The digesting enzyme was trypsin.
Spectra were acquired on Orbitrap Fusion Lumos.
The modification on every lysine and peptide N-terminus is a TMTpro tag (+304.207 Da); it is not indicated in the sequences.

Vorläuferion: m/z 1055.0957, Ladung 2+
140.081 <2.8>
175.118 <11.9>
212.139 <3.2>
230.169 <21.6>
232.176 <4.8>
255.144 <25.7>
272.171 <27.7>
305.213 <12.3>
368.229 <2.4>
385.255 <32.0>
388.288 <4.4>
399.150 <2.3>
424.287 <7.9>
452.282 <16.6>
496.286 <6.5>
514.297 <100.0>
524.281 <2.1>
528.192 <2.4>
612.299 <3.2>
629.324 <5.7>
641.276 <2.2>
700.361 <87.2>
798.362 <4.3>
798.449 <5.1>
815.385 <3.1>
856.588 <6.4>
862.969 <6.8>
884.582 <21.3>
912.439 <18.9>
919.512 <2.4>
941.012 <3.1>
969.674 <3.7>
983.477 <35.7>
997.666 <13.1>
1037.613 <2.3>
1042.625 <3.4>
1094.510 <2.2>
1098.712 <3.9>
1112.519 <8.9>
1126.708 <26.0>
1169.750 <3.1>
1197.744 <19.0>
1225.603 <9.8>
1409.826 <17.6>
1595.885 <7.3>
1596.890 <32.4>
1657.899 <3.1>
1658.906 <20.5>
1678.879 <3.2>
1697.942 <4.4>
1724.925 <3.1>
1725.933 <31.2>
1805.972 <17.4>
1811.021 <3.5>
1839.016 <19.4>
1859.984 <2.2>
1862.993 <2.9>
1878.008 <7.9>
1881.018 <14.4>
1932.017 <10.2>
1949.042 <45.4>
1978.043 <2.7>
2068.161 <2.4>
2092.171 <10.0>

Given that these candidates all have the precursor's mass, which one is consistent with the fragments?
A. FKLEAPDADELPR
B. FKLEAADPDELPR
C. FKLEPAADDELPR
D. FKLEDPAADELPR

Pick A, FKLEAPDADELPR.

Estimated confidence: very high, 99%
Ion assignments: y1 = 175.118, y2-NH3 = 255.144, y2 = 272.171, tag ion = 305.213, y3-NH3 = 368.229, y3 = 385.255, int. PDAD = 399.150, a1 = 424.287, b1 = 452.282, y4-H2O = 496.286, y4 = 514.297, int. PDADE = 528.192, y5-NH3 = 612.299, y5 = 629.324, int. PDADEL = 641.276, y6 = 700.361, y7-NH3 = 798.362, b9^2+ = 798.449, y7 = 815.385, a2 = 856.588, b10^2+ = 862.969, b2 = 884.582, y8 = 912.439, b11^2+ = 919.512, a3 = 969.674, y9 = 983.477, b3 = 997.666, y10-H2O = 1094.510, a4 = 1098.712, y10 = 1112.519, b4 = 1126.708, a5 = 1169.750, b5 = 1197.744, y11 = 1225.603, b7 = 1409.826, b9 = 1595.885, y12 = 1657.899, b10 = 1724.925